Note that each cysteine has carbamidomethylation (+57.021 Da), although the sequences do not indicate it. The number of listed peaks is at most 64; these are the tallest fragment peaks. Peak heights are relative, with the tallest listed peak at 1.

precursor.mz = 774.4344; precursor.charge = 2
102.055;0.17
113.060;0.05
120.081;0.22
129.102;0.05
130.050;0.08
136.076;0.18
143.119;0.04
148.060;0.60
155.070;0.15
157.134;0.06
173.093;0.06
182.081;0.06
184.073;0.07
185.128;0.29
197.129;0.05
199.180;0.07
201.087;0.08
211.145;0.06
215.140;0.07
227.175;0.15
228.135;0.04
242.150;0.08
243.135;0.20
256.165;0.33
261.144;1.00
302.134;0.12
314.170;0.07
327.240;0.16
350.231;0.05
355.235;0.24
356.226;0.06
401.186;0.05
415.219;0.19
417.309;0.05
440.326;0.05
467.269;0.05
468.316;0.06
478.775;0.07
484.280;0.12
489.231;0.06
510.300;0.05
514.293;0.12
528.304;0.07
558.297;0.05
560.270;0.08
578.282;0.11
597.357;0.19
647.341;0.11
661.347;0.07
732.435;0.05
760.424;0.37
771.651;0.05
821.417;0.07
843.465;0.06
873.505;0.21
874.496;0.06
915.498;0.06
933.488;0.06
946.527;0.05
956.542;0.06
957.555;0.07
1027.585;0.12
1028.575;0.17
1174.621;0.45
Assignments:
m/z 148.06: y(1)
m/z 261.14: y(2)
m/z 185.13: b(2)
m/z 256.17: b(3)
m/z 355.24: b(4)
m/z 468.32: b(5)
m/z 597.36: b(6)
m/z 760.42: b(7)
m/z 873.51: b(8)
m/z 1174.62: b(11)
m/z 130.05: y(1)-H2O
m/z 243.14: y(2)-H2O
m/z 933.49: y(8)-H2O
m/z 956.54: b(9)-H2O
m/z 1027.59: b(10)-H2O
m/z 157.13: a(2)
m/z 327.24: a(4)
m/z 173.09: internal-TA
m/z 197.13: internal-LT-H2O
m/z 199.18: internal-IL-CO
m/z 201.09: internal-AE
m/z 215.14: internal-LT
m/z 227.18: internal-IL
m/z 242.15: internal-AAV
m/z 302.13: internal-TAE
m/z 314.17: internal-AEI
m/z 415.22: internal-LTAE
m/z 102.06: immonium E
m/z 136.08: immonium Y
Proposed peptides: {"LAAVLEYLTAEILE": "99%"}
Modified residues: none; Chemical formula: C72H118N14O23; Share of listed intensity explained: 69%; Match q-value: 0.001

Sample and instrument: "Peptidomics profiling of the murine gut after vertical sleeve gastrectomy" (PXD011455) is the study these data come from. This sample is of Mus musculus origin. Conditions of this sample: extract: 80% acetonitrile supernatant, HLB solid phase extraction, reduced and alkylated peptides. No enzymatic digestion preceded the measurement of these peptides. Analysis was carried out on Q Exactive.